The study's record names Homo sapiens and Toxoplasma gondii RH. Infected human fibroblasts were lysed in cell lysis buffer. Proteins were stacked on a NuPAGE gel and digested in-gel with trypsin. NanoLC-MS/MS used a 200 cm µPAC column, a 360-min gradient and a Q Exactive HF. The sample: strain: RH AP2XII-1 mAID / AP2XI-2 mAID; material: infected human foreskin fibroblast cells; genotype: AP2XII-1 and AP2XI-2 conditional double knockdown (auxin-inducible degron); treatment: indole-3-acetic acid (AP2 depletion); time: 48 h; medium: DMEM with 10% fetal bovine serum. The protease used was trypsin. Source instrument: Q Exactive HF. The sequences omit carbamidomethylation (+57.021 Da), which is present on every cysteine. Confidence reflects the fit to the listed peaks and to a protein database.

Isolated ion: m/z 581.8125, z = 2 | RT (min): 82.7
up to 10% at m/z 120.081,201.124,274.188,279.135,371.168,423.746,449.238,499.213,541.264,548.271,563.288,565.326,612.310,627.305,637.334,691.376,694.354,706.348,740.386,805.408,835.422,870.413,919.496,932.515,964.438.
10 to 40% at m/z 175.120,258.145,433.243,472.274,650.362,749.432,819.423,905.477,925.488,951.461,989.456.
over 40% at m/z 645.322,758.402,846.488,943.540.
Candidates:
1. SGLFLPDSAQK (confident)
PTMs: none
Formula: C52H83N13O17
Monoisotopic mass: 1161.6030 Da
Precursor mass error: +6.4 ppm
Protein: 20 kDa chaperonin, chloroplastic (BN1205_049390, B9QNW8)
Location: 51-61
Protein's organism: Toxoplasma gondii
Order not shown by the fragments: S1-L3, S8-K11
Peak assignments: 120.081 (Imm-F), 258.145 (b3), 433.243 (y4), 499.213 (int PDSAQ), 548.271 (y5), 627.305 (y6-H2O), 645.322 (y6), 758.402 (y7), 905.477 (y8)